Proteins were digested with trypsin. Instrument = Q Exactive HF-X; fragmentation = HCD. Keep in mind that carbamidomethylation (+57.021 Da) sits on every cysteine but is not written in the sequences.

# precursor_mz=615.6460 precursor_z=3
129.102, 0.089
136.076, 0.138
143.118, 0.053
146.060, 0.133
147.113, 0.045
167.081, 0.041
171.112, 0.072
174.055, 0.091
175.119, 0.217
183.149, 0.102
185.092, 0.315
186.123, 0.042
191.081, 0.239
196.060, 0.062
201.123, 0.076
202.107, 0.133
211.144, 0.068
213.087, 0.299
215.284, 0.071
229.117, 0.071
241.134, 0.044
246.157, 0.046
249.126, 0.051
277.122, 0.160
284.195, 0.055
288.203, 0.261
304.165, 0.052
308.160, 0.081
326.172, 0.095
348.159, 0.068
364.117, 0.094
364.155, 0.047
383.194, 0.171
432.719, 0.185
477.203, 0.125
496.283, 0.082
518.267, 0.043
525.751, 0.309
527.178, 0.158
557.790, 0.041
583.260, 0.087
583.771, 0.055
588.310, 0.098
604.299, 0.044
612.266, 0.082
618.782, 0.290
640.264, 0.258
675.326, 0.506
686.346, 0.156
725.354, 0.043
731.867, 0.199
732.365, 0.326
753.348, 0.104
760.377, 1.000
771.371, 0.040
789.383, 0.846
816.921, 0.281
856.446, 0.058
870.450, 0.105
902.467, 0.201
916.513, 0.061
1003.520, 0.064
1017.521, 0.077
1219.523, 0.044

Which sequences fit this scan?
DPLGLLADADQERFER
Match probability: 99%
Runners-up: none in contention

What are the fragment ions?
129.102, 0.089 [?]
136.076, 0.138 [?]
143.118, 0.053 [int(LG-CO)]
146.060, 0.133 [?]
147.113, 0.045 [?]
167.081, 0.041 [?]
171.112, 0.072 [int(LG)]
174.055, 0.091 [?]
175.119, 0.217 [y1]
183.149, 0.102 [int(PL-CO)]
185.092, 0.315 [a2]
186.123, 0.042 [?]
191.081, 0.239 [?]
196.060, 0.062 [?]
201.123, 0.076 [?]
202.107, 0.133 [?]
211.144, 0.068 [int(PL)]
213.087, 0.299 [b2]
215.284, 0.071 [?]
229.117, 0.071 [?]
241.134, 0.044 [?]
246.157, 0.046 [?]
249.126, 0.051 [?]
277.122, 0.160 [?]
284.195, 0.055 [int(LGL)]
288.203, 0.261 [?]
304.165, 0.052 [y2]
308.160, 0.081 [b3-H2O]
326.172, 0.095 [b3]
348.159, 0.068 [?]
364.117, 0.094 [?]
364.155, 0.047 [?]
383.194, 0.171 [b4]
432.719, 0.185 [y6++]
477.203, 0.125 [?]
496.283, 0.082 [?]
518.267, 0.043 [?]
525.751, 0.309 [y8++]
527.178, 0.158 [?]
557.790, 0.041 [?]
583.260, 0.087 [y9++]
583.771, 0.055 [?]
588.310, 0.098 [?]
604.299, 0.044 [?]
612.266, 0.082 [?]
618.782, 0.290 [y10++]
640.264, 0.258 [?]
675.326, 0.506 [y11++]
686.346, 0.156 [?]
725.354, 0.043 [?]
731.867, 0.199 [y12++]
732.365, 0.326 [y12++ isotope]
753.348, 0.104 [?]
760.377, 1.000 [y13++]
771.371, 0.040 [?]
789.383, 0.846 [?]
816.921, 0.281 [y14++]
856.446, 0.058 [y15-H2O++]
870.450, 0.105 [?]
902.467, 0.201 [?]
916.513, 0.061 [?]
1003.520, 0.064 [?]
1017.521, 0.077 [?]
1219.523, 0.044 [y10-NH3]

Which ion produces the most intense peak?
The peak at m/z 760.377 belongs to y13++, i.e. the last 13 residues (GLLADADQERFER), charge 2+.

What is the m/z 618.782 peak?
Ion y10++ is the peak at m/z 618.782: the last 10 residues (ADADQERFER), charge 2+.

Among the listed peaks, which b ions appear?
b2, b3 and b4.

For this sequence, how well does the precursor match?
We calculate m/z 615.6428, so the error is +5.3 ppm.